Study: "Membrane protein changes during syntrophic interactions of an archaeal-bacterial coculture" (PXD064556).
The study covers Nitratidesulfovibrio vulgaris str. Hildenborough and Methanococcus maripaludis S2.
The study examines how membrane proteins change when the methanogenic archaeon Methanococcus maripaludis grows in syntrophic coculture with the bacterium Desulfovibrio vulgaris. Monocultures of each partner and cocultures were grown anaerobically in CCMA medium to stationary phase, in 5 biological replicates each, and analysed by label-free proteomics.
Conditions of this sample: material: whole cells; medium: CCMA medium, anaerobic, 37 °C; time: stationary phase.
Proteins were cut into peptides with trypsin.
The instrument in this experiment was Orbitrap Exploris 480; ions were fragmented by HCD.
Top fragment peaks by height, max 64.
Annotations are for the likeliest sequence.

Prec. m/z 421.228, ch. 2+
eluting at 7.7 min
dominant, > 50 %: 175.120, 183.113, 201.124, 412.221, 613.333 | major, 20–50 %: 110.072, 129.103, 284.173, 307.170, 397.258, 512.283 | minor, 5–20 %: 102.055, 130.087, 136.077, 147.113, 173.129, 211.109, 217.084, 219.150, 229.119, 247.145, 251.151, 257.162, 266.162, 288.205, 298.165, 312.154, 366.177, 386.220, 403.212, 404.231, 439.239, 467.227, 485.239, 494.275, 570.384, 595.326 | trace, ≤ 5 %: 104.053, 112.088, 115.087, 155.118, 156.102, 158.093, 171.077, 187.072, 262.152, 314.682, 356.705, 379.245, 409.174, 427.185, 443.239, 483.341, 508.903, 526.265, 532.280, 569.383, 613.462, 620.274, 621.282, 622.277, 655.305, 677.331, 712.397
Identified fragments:
mz,ion
102.055,a1
110.072,Imm-H
129.103,y1-H2O
130.087,y1-NH3
147.113,y1
201.124,a2
211.109,b2-H2O
217.084,int. TD
229.119,b2
251.151,int. LH
266.162,y2-H2O
284.173,y2
298.165,y5-H2O++
307.170,y5++
312.154,b3-H2O
356.705,y6++
366.177,int. DLH
379.245,y3-H2O
397.258,y3
412.221,precursor-H2O++
427.185,b4-H2O
467.227,int. TDLH
494.275,y4-H2O
512.283,y4
595.326,y5-H2O
613.333,y5
677.331,b6-H2O
712.397,y6
Candidates: {"EVTDLHK": "99%"}
PTMs: none
Molecular formula: C36H60N10O13
Share of listed intensity explained: 64%
Cleavages seen: 6 of 6
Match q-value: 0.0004
Protein match: RND efflux system, outer membrane protein, NodT family (DVU_0062, Q72G01)
Position in protein: 122-128
Species: Nitratidesulfovibrio vulgaris
Precursor neutral mass: 840.441 Da
Residues whose order the peaks leave open: none